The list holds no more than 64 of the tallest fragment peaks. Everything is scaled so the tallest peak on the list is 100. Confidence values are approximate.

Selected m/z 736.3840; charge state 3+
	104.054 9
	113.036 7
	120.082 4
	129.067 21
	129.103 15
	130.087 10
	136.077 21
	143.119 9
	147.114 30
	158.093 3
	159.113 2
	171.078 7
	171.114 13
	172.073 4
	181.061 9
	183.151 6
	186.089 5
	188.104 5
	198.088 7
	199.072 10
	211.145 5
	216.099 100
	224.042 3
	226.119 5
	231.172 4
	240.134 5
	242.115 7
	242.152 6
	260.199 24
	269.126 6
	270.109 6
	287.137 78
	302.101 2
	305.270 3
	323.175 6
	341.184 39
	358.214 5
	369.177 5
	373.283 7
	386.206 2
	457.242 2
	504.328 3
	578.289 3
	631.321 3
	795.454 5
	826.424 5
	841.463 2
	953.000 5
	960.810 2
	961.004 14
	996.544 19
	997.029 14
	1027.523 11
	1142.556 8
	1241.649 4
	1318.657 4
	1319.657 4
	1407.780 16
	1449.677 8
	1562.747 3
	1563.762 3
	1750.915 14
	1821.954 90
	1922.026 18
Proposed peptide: TNAVAVEDLREVDQYMLIK
How sure: 0.99
Other possibilities: none
Modified residues: none
Monoisotopic mass: 2206.1304 Da
Mass error: -0.1 ppm
Bond coverage: 11 of 18
Source protein: Isoleucine--tRNA ligase (ileS, Q45477)
Position in protein: 665-683
Observed mass: 2206.130 Da
Stretches of unproven order: T1-N2, E7-D8, L9-D13, Q14-Y15
Ions assigned: [(216.099, "b2"), (1821.954, "y15"), (287.137, "b3"), (147.114, "y1"), (260.199, "y2"), (136.077, "immonium Y"), (996.544, "y17++"), (1407.780, "y11"), (129.103, "y1-H2O"), (1750.915, "y14"), (171.114, "internal AV"), (199.072, "b2-NH3"), (130.087, "y1-NH3"), (143.119, "internal AV-CO"), (104.054, "immonium M"), (373.283, "y3"), (198.088, "b2-H2O"), (269.126, "b3-H2O"), (242.152, "internal AVA"), (270.109, "b3-NH3"), (186.089, "internal NA"), (358.214, "a4"), (826.424, "y13++"), (369.177, "b4-NH3"), (188.104, "a2"), (795.454, "y6"), (504.328, "y4"), (158.093, "internal NA-CO"), (386.206, "b4"), (457.242, "b5")]

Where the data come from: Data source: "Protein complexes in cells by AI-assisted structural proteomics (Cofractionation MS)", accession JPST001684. The biological source of the sample is Bacillus subtilis subsp. subtilis str. 168. Digest: trypsin. Instrument | Q Exactive.